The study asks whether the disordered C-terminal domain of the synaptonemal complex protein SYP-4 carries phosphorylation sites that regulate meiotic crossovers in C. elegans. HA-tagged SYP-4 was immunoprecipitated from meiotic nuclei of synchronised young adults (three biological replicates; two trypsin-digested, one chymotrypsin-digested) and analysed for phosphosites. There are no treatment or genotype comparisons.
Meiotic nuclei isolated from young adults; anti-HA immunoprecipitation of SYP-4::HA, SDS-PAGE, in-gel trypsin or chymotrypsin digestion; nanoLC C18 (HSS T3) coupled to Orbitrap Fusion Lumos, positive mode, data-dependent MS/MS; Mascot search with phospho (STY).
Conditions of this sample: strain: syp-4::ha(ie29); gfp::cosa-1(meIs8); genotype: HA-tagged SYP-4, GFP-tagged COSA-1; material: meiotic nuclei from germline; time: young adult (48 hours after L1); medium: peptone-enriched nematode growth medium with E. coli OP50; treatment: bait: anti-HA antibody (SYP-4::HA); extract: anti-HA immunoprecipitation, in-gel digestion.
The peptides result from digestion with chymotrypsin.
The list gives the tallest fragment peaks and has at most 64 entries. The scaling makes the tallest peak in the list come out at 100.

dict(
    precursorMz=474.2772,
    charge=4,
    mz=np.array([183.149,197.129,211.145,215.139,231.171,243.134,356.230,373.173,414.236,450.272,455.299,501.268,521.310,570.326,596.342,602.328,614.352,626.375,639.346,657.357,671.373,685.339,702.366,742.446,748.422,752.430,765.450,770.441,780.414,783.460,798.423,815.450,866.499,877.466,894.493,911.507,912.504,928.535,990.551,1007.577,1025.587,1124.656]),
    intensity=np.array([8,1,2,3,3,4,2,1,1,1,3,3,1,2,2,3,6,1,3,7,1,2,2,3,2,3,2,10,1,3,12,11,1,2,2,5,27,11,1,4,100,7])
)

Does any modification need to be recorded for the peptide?
Modifications to report: none.

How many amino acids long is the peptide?
Residues: 18.

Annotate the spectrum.
y5 602.33, y7 +GR 815.45, y8 +I 928.54, y9 +P 1025.59, y10 +V 1124.66, b4 356.23, b5 +V 455.30, b6 +D 570.33, b7 +S 657.36, b8 +L 770.44, y2-18 243.13, y7-17 798.42, y8-17 911.51, y9-18 1007.58, b7-18 639.35, b8-18 752.43, a8 742.45, internal PI-28 183.15, internal VP 197.13, internal PI 211.15, internal AVDS 373.17, internal KAVD 414.24

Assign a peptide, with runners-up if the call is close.
GVKAVDSLVPIGRGQREL, confident, 99%

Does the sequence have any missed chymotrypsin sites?
Yes, 1; the enzyme did not cut after L8.

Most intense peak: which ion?
m/z 1025.587 is assigned as y9, that is, the last 9 residues (PIGRGQREL), charge 1+.